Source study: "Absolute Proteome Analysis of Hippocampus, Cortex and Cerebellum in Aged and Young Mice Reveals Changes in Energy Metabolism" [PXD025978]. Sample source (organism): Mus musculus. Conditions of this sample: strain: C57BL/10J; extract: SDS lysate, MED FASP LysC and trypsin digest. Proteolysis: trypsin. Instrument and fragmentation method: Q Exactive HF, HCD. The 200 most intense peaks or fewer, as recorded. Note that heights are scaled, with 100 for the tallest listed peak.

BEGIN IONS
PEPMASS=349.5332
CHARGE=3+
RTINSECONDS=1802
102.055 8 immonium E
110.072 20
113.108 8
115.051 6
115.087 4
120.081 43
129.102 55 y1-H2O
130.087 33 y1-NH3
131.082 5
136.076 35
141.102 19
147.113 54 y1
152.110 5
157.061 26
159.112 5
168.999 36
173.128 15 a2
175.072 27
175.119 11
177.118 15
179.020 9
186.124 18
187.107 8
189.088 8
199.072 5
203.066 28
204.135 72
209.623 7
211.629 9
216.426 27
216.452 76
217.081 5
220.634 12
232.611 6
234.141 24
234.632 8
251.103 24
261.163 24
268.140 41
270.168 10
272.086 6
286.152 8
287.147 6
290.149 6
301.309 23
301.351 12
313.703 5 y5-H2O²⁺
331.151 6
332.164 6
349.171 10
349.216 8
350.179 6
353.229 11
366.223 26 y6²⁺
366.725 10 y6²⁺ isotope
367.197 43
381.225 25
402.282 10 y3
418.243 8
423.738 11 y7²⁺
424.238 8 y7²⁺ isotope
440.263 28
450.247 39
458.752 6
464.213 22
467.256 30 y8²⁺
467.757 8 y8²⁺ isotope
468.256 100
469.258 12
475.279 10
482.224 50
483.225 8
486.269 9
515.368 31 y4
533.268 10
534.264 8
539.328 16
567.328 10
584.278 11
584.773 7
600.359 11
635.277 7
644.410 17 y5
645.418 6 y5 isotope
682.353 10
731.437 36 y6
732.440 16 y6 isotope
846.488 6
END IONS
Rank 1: LSDSEIRVK
Confidence: 99%
Modified residues: none | Elemental formula: C44H79N13O16 | Monoisotopic mass: 1045.5768 Da | Precursor mass error: +1.0 ppm | Matched intensity: 23% | Cleavages seen: 7 of 8 | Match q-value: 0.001 | Protein's organism: Mus musculus | Neutral mass: 1045.578 Da | Order not shown by the fragments: R7-V8